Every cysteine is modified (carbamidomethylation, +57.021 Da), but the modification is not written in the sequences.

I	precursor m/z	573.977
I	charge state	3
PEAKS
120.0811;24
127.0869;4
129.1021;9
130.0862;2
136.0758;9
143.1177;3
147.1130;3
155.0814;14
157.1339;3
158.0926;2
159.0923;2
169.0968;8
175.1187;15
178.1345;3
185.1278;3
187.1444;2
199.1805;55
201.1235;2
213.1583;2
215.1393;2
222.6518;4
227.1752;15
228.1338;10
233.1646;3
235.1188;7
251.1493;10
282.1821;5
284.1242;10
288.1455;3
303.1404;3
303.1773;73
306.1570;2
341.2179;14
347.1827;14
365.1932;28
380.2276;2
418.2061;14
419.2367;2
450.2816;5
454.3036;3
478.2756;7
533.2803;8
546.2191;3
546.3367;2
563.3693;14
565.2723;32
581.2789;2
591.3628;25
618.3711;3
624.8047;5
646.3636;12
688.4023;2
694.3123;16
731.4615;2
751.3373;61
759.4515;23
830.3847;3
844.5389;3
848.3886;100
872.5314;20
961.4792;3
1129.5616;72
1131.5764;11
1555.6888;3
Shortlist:
- IINLHPALPGEFDGAR (0.99)
Modified residues: none
Elemental formula: C78H122N22O22
Calculated monoisotopic mass: 1718.9104 Da
Matched intensity: 86%
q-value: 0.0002
Precursor neutral mass: 1718.909 Da
Fragment ions: [(175.1187, "y1"), (303.1773, "y3"), (418.2061, "y4"), (565.2723, "y5"), (694.3123, "y6"), (751.3373, "y7"), (848.3886, "y8"), (961.4792, "y9"), (1129.5616, "y11"), (227.1752, "b2"), (341.2179, "b3"), (454.3036, "b4"), (591.3628, "b5"), (759.4515, "b7"), (380.2276, "b7 2+"), (872.5314, "b8"), (158.0926, "y1-NH3"), (830.3847, "y8-H2O"), (624.8047, "y12-H2O 2+"), (199.1805, "a2"), (563.3693, "a5"), (844.5389, "a8"), (127.0869, "internal PG-CO"), (155.0814, "internal PG"), (157.1339, "internal AL-CO"), (169.0968, "internal PA"), (185.1278, "internal AL"), (228.1338, "internal IN"), (235.1188, "internal HP"), (251.1493, "internal LH"), (282.1821, "internal PAL"), (284.1242, "internal PGE"), (306.1570, "internal HPA"), (365.1932, "internal NLH"), (419.2367, "internal LHPA"), (478.2756, "internal INLH"), (546.2191, "internal PGEFD"), (120.0811, "imm. F")]

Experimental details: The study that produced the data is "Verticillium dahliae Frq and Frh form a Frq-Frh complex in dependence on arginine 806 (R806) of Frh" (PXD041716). Species sampled: Verticillium dahliae JR2. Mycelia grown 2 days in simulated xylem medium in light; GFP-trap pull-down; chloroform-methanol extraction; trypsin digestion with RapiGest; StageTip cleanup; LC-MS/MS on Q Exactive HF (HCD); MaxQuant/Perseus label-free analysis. Conditions of this sample: strain: JR2; material: mycelium; medium: simulated xylem medium; time: 2 days; extract: GFP pull-down eluate. Proteolysis: trypsin. The mass spectrometer used for acquisition was Q Exactive HF. Multiply charged fragments may be listed at their singly charged m/z, since the data were charge-deconvoluted.